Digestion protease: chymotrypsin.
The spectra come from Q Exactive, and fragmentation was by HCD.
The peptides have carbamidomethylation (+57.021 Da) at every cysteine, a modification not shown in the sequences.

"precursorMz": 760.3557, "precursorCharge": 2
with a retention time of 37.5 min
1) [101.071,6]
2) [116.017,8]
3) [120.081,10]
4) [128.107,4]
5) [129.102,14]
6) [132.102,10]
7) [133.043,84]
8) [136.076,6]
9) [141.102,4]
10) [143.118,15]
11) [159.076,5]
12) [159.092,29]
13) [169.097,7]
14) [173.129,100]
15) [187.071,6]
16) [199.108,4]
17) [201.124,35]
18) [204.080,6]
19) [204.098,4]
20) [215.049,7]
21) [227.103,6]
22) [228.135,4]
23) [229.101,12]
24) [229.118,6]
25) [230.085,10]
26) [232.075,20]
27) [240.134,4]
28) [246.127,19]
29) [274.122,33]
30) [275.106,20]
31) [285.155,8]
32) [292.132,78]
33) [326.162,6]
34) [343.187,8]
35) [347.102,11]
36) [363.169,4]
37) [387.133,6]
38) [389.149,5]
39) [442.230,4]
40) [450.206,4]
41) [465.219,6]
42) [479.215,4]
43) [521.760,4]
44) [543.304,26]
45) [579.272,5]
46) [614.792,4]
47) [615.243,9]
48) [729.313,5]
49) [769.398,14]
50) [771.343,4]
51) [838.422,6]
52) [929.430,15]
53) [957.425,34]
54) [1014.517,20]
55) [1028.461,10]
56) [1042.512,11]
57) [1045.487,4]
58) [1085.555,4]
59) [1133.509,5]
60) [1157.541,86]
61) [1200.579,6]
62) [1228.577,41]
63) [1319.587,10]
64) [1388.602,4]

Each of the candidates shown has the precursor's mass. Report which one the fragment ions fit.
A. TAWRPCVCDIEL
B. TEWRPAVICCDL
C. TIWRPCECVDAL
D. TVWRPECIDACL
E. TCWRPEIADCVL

D = TVWRPECIDACL.

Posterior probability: 0.99
Ion assignments:
132.10  y1
133.04  imm(C(cam))
159.08  internal DA-CO
159.09  imm(W)
173.13  a2
187.07  internal DA
199.11  internal PE-CO
201.12  b2
204.08  internal AC-CO
227.10  internal PE
229.12  internal ID
232.08  internal AC
274.12  y2-H2O
292.13  y2
343.19  internal WR
347.10  internal DAC
363.17  y3
387.13  internal PEC
389.15  internal CID
465.22  b7++
521.76  b8++
543.30  b4
579.27  b9++
614.79  b10++
615.24  internal PECID
769.40  b6
929.43  b7
1014.52  a8
1042.51  b8
1133.51  y9
1157.54  b9
1200.58  a10
1228.58  b10
1319.59  y10
1388.60  b11